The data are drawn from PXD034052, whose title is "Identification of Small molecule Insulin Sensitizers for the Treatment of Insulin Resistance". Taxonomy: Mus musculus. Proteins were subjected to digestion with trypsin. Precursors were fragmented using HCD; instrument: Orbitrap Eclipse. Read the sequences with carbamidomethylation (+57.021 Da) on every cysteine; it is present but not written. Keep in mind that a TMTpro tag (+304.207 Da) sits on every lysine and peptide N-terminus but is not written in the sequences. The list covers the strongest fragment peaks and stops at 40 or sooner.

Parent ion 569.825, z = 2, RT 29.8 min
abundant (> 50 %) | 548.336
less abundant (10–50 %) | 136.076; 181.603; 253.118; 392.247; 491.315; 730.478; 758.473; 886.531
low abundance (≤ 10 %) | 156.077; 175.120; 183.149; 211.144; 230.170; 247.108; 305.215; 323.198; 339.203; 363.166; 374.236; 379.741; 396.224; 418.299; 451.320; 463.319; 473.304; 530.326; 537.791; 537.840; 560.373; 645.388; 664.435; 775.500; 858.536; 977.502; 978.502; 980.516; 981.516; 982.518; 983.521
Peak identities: 253.118 (y2), 392.247 (b1), 491.315 (b2), 548.336 (b3), 645.388 (b4), 758.473 (b5), 886.531 (b6), 363.166 (y3-H2O), 473.304 (b2-H2O), 530.326 (b3-H2O), 463.319 (a2), 730.478 (a5), 858.536 (a6), 183.149 (internal PL-CO), 211.144 (internal PL), 339.203 (internal PLQ), 396.224 (internal GPLQ), 136.076 (immonium Y), 305.215 (whole tag)
Candidates:
1) SVGPLQYA (prob. 0.99)
Modified residues: only the fixed ones
Monoisotopic mass: 1137.6355 Da
Bonds covered: 6 of 7
Precursor neutral mass: 1137.635 Da